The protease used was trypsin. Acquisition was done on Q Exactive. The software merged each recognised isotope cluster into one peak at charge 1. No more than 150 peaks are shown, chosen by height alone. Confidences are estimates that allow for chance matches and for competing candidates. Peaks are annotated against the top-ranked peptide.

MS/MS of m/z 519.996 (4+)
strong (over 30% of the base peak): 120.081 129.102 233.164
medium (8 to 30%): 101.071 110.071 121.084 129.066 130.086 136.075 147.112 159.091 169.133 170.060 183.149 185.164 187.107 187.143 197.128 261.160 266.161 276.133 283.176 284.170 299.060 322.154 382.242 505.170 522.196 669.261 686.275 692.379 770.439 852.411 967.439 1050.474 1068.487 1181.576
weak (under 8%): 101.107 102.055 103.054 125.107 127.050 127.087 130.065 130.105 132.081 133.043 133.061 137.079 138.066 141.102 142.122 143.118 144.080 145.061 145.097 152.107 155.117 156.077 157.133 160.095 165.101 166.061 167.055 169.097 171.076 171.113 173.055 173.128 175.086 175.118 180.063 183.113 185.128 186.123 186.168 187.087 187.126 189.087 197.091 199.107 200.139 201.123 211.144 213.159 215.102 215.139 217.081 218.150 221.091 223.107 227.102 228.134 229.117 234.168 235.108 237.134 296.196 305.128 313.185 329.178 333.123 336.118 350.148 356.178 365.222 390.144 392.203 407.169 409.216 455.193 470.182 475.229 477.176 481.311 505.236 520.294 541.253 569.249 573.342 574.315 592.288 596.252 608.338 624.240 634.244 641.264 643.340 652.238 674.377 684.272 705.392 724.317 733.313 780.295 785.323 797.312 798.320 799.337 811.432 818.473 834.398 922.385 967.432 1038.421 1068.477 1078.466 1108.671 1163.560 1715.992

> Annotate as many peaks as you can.
ion	m/z
Q immonium	101.071
K immonium	101.107
H immonium	110.071
F immonium	120.081
F immonium iso1	121.084
y1-H2O	129.102
y1-NH3	130.086
y1-H2O iso1	130.105
C(cam) immonium	133.043
Y immonium	136.075
Y immonium iso1	137.079
y1	147.112
W immonium	159.091
W immonium iso1	160.095
y2-H2O	266.161
y2	284.170
a2	322.154
internal-C[+57.0215]TA	333.123
internal-YGD	336.118
b2	350.148
b3	407.169
internal-TAHV	409.216
internal-C[+57.0215]TAH	470.182
b4	522.196
y5-NH3	574.315
b5	669.261
y6-H2O	674.377
y6	692.379
b6-NH3	780.295
b6	797.312
y7-H2O	834.398
y7	852.411
y8	967.439
y9-H2O	1050.474
y9	1068.487
y10-H2O	1163.560
y10	1181.576

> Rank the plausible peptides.
WYGDFQVLTDC[+57.0215]TAHVHK - confident

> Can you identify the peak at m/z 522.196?
The ion b4 gives the peak at m/z 522.196; it corresponds to the first 4 residues (WYGD), charge 1+.

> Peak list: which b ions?
b2, b3, b4, b5 and b6.

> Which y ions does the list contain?
y1, y2, y6, y7, y8, y9 and y10.

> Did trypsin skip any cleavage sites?
No.